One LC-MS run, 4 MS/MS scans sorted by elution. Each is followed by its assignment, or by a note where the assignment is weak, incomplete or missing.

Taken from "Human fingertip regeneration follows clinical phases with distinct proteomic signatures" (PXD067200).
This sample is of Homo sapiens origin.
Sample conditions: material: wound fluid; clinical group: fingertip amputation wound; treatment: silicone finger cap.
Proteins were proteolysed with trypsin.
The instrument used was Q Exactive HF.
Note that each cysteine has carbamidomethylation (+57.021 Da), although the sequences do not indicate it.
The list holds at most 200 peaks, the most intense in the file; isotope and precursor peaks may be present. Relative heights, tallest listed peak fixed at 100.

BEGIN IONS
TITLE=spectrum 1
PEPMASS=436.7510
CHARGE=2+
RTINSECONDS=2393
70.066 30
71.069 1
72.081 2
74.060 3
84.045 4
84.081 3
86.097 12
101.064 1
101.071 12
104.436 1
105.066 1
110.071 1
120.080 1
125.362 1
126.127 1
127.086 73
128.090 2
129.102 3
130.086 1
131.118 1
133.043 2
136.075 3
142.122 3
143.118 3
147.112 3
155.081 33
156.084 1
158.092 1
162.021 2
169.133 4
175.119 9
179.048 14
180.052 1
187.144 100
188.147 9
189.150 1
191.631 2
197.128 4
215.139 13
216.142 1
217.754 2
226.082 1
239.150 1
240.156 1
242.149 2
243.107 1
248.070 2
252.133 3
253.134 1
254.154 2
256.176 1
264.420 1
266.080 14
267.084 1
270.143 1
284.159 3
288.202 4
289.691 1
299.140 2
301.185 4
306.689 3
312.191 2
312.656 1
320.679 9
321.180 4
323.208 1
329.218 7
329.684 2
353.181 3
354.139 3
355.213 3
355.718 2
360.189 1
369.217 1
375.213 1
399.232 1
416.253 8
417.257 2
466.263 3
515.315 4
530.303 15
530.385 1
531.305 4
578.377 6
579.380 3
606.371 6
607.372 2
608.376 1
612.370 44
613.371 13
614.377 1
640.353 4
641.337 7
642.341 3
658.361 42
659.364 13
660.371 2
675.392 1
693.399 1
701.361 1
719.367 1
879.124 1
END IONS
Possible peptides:
#1 TIQNQLR (high, 85%)
#2 something unlisted (very low, 15%)
Peak labels:
74.06 → a1
84.05 → imm. Q-NH3
86.10 → imm. L/I
101.07 → imm. Q
158.09 → y1-NH3
175.12 → y1
187.14 → a2
188.15 → a2 13C
189.15 → a2 13C2
197.13 → b2-H2O
215.14 → b2
216.14 → b2 13C
288.20 → y2
329.68 → y5^2
399.23 → y3-NH3
530.30 → y4
531.31 → y4 13C
641.34 → y5-NH3
642.34 → y5-NH3 13C
658.36 → y5
659.36 → y5 13C
660.37 → y5 13C2

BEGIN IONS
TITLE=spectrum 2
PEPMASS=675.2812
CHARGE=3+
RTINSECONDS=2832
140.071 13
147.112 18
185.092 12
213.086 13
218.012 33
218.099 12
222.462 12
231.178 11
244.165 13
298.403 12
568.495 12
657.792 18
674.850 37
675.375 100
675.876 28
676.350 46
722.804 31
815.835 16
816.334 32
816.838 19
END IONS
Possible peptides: unknown

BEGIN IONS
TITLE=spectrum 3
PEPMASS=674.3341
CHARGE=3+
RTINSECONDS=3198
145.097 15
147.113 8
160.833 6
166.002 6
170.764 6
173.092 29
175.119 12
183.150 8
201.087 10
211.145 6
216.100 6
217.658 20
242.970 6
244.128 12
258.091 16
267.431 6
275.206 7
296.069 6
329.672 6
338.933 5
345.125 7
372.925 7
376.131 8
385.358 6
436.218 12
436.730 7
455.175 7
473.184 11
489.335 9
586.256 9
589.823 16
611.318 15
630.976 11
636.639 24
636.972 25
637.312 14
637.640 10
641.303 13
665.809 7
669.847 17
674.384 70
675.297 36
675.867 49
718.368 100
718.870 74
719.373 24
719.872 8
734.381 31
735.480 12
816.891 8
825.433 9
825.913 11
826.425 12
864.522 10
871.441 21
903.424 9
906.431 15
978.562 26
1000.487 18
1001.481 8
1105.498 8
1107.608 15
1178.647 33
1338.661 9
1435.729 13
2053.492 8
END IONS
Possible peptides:
#1 IPCSQPPQIEHGTINSSR (high, 90%)
Peak labels:
175.12 → y1
183.15 → a2
211.15 → b2
345.13 → int. PCS
376.13 → int. CSQ
436.22 → y8^2
473.18 → int. PCSQ
586.26 → b5
636.64 → y17^3
636.97 → y17^3 13C
637.31 → y17^3 13C2
669.85 → y12^2
718.37 → y13^2
718.87 → y13^2 13C
719.37 → y13^2 13C2
719.87 → y13^2 13C3
734.38 → y7
825.91 → y15^2
871.44 → y8
1000.49 → y9
1338.66 → y12
1435.73 → y13

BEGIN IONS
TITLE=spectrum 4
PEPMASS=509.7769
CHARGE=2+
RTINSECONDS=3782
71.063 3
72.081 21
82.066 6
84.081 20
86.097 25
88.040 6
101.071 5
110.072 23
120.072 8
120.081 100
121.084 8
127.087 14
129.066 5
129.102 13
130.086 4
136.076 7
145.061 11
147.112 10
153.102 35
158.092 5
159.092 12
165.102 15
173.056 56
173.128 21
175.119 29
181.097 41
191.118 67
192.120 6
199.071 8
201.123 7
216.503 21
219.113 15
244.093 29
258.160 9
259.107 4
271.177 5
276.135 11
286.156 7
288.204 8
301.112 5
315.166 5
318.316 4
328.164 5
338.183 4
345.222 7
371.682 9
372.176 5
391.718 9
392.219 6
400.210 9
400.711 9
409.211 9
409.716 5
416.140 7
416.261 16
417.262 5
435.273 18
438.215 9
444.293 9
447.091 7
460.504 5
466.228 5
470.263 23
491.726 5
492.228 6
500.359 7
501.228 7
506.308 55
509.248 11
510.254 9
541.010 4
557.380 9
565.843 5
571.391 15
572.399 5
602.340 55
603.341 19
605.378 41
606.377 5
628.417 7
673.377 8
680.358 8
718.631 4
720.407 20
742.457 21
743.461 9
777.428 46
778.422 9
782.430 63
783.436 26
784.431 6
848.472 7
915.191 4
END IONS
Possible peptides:
#1 QDM[+15.9949]ARLLR (moderate, 65%)
#2 something unlisted (very low, 35%)
Peak labels:
86.10 → imm. L/I
88.04 → imm. D
101.07 → a1
158.09 → y1-NH3
175.12 → y1
244.09 → b2
271.18 → y2-NH3
288.20 → y2
557.38 → y4
628.42 → y5
Apparently also in the isolation window: DGAGDVAFIR (2+), giving b2 173.06, b4 301.11, b5 416.14, y3 435.27, y4 506.31, y5 605.38, y6 720.41, y7 777.43